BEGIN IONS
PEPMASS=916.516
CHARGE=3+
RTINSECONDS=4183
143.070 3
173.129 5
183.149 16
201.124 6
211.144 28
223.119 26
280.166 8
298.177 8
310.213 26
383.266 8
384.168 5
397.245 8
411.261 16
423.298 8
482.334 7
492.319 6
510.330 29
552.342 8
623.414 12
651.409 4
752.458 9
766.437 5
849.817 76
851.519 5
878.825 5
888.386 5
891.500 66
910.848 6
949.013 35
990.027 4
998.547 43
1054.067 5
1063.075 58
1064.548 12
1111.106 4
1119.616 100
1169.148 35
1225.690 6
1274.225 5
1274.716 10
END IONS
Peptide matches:
1) LSPLVLEVDPNIQAVRTQEKEQIK (prob. 90%)
Elemental formula: C121H207N33O39
Theoretical neutral mass: 2746.5229 Da
Bonds covered: 9 of 23
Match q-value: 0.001
From protein: Keratin, type II cytoskeletal 8 (KRT8, P05787)
Protein positions: 73-96
Species: Homo sapiens
Stretches of unproven order: P10-K24
Peak labels: 173.13 a2, 183.15 internal PL-28, 201.12 b2, 211.14 internal PL, 280.17 b3-18, 298.18 b3, 310.21 internal PLV, 383.27 a4, 397.25 internal SPLV, 411.26 b4, 423.30 internal PLVL, 482.33 a5, 492.32 b5-18, 510.33 b5, 552.34 internal PLVLE, 623.41 b6, 651.41 internal PLVLEV, 752.46 b7, 849.82 y22^3, 851.52 b8, 878.83 y23^3, 891.50 y15^2, 910.85 parent-17^3, 949.01 y16^2, 990.03 y17-17^2, 998.55 y17^2, 1054.07 y18-18^2, 1063.08 y18^2, 1111.11 y19-17^2, 1119.62 y19^2, 1169.15 y20^2, 1225.69 y21^2, 1274.23 y22^2, 1274.72 y22^2+i

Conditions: Source species: Homo sapiens. The peptides were not produced by a protease digestion step. These spectra were measured on Orbitrap Exploris 480.